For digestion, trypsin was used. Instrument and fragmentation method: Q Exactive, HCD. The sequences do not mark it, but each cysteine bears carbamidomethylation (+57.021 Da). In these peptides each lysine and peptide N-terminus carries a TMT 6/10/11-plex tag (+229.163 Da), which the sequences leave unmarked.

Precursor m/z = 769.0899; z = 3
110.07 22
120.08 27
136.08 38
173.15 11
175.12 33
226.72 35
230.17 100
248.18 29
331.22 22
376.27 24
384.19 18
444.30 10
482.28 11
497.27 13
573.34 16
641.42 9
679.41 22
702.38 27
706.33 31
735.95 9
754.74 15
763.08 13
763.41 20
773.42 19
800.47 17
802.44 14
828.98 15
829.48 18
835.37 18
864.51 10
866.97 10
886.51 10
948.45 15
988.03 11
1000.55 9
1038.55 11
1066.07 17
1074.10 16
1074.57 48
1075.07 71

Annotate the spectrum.
175.12 = y(1), 230.17 = intact tag, 331.22 = b(1), 444.30 = b(2), 573.34 = b(3), 679.41 = b(8)²⁺, 702.38 = b(4), 706.33 = y(6), 735.95 = b(9)²⁺, 763.08 = parent-H2O³⁺, 763.41 = parent-NH3³⁺, 773.42 = b(5), 800.47 = b(10)²⁺, 802.44 = y(12)²⁺, 828.98 = b(11)²⁺, 829.48 = b(11)²⁺ isotope, 835.37 = y(7), 866.97 = y(13)²⁺, 886.51 = b(6), 948.45 = y(8), 988.03 = y(15)²⁺, 1000.55 = b(7), 1066.07 = b(15)²⁺

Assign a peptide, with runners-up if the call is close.
TLEEALNKLEGVTCNR
P(correct): 99%

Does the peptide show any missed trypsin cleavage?
Missed sites: 1, after K8.